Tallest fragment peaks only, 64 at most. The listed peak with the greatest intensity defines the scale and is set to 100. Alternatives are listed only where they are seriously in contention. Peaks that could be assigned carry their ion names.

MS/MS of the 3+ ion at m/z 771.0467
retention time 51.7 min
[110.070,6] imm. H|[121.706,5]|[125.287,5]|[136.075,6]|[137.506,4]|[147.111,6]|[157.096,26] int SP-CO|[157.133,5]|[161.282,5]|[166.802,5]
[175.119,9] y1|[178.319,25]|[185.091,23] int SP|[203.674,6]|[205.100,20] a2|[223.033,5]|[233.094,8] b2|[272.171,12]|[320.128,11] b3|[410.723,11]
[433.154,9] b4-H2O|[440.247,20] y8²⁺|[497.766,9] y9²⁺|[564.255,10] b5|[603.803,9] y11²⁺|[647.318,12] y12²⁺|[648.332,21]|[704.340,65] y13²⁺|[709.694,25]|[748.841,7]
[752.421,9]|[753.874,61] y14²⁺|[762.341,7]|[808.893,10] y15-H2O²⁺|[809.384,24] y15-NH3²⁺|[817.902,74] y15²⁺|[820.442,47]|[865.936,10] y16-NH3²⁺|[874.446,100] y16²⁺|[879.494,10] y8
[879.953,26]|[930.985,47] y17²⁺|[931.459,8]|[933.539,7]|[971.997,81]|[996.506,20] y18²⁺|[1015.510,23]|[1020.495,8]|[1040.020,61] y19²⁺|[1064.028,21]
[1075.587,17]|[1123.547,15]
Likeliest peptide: TMSMLLQVNSPDDTRPHAAAR
Assignment confidence: confident
Other contenders: none
Modifications: none | Chemical formula: C95H159N31O32S2 | Mass error: -1.1 ppm | Intensity explained: 61% | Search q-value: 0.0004 | Precursor neutral mass: 2310.118 Da

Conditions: Organisms in this study: Yarrowia lipolytica and Rhodotorula toruloides. Sample details: strain: IFO0880; material: cells; method: label-free data-dependent acquisition, Orbitrap Fusion Lumos. Cleavage enzyme: trypsin. The spectra were recorded with HCD fragmentation.